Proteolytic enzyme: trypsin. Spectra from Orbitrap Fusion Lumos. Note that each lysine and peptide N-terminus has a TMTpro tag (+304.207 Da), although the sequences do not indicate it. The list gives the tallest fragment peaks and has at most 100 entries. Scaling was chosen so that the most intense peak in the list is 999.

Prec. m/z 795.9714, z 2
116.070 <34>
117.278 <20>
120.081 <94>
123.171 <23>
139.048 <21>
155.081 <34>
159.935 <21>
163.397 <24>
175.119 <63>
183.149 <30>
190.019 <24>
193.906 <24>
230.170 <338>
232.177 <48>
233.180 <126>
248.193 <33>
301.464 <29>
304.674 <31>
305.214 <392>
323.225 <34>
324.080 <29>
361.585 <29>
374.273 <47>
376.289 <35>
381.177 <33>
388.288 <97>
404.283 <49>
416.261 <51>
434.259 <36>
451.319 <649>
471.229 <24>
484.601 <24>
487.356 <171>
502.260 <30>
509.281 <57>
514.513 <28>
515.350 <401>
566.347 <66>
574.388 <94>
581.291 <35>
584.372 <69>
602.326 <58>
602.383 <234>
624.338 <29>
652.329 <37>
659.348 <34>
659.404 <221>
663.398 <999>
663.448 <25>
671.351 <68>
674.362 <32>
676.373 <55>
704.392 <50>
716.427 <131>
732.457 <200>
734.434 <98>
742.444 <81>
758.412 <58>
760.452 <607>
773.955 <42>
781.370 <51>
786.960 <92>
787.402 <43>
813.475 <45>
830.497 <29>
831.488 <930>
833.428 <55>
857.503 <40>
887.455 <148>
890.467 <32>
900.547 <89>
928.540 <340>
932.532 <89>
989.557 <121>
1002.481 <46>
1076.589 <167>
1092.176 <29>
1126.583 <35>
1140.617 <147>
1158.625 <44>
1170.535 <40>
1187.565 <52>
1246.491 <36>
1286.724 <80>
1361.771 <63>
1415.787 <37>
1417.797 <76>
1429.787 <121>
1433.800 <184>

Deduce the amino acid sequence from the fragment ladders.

Precursor record: m/z 795.9714 | charge 2+ | neutral mass 1589.928 Da.

Start at 19.018 (water plus a proton) and follow the y series from the C-terminus:
y1 451.319: +432.301 = K(+304.21)
y2 566.347: +115.028 = tentatively D
y3 663.398: +97.051 = P
y4 734.434: +71.036 = A
y5 831.488: +97.054 = P
y6 932.532: +101.044 = T
y7 989.557: +57.025 = G
y8 1076.589: +87.032 = S
Mass difference, last y ion to MH+: 514.35 = possibly L/I + P, after taking off the terminal +304.21

From a start of one proton (1.007), the b ions read from the N-terminal end:
b2 515.350: +514.343 = possibly L/I + P, after taking off the terminal +304.21
b3 602.383: +87.033 = S
b4 659.404: +57.021 = G
b5 760.452: +101.048 = T
b6 857.503: +97.051 = P
b7 928.540: +71.037 = A
b9 1140.617: +212.077 = possibly D + P
Remainder from the last b ion to MH+ minus water: 432.31 = K(+304.21)

What the steps support is [514.343 Da]SGTPAP[115.028 Da]K; they leave the rest open.

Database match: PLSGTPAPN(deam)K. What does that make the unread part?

- (tmtpro)-PL: calculated 514.344, observed 514.343
- N(deam): calculated 115.027, observed 115.028
The peptide's calculated mass is 1589.927 Da.

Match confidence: near certain, 99%
Explained peaks:
ion	m/z
tag ion	305.214
a1	374.273
int PAPN(deam)	381.177
y1	451.319
a2	487.356
b2	515.350
y2	566.347
a3	574.388
b3-18	584.372
b3	602.383
b4	659.404
y3	663.398
y4-18	716.427
a5	732.457
y4	734.434
b5-18	742.444
b5	760.452
p-18(2+)	786.960
y5	831.488
b6	857.503
a7	900.547
b7	928.540
y6	932.532
y7	989.557
y8	1076.589
b9	1140.617